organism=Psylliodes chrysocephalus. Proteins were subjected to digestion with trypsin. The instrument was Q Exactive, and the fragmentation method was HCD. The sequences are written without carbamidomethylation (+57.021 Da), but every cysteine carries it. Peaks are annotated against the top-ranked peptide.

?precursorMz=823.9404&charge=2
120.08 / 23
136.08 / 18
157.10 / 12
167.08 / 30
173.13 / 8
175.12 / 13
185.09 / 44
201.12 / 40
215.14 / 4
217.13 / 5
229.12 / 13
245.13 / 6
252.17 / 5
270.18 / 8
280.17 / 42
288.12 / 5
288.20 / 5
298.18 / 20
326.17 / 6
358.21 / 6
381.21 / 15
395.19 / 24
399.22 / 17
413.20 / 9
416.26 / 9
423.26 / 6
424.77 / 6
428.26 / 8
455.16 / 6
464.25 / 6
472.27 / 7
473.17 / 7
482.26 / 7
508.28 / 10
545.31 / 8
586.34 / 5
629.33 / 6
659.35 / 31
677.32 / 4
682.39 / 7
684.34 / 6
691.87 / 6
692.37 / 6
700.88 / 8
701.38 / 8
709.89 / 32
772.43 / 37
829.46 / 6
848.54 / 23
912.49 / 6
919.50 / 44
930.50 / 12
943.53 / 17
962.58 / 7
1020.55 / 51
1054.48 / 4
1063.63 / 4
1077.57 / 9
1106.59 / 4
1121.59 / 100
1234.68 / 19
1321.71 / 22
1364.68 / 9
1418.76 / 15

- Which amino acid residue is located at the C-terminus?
  That is arginine (R).

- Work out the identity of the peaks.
  175.12  y1 +R
288.20  y2 +L
416.26  y3 +Q
545.31  y4 +E
659.35  y5 +N
772.43  y6 +I
919.50  y7 +F
1020.55  y8 +T
1121.59  y9 +T
1234.68  y10 +I
1321.71  y11 +S
1418.76  y12 +P
709.89  y12^2+
229.12  b2 +DL
326.17  b3 +P
413.20  b4 +S
700.88  y12-H2O^2+
395.19  b4-H2O
508.28  b5-H2O
201.12  a2
298.18  a3
157.10  int(PS-CO)
167.08  int(PS-H2O)
185.09  int(PS)
215.14  int(IT)
399.22  int(PSIT)
120.08  imm F
701.38  y12-H2O^2+ isotope

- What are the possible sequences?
  DLPSITTFINEQLR
Reliability: secure, 99%

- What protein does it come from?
  Thioredoxin domain-containing protein (PSYICH_LOCUS3055, A0A9P0CJM9), residues 120 to 133.

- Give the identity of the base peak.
  m/z 1121.59, ion y9, the last 9 residues (TTFINEQLR), charge 1+.

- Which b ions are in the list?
  b2, b3 and b4.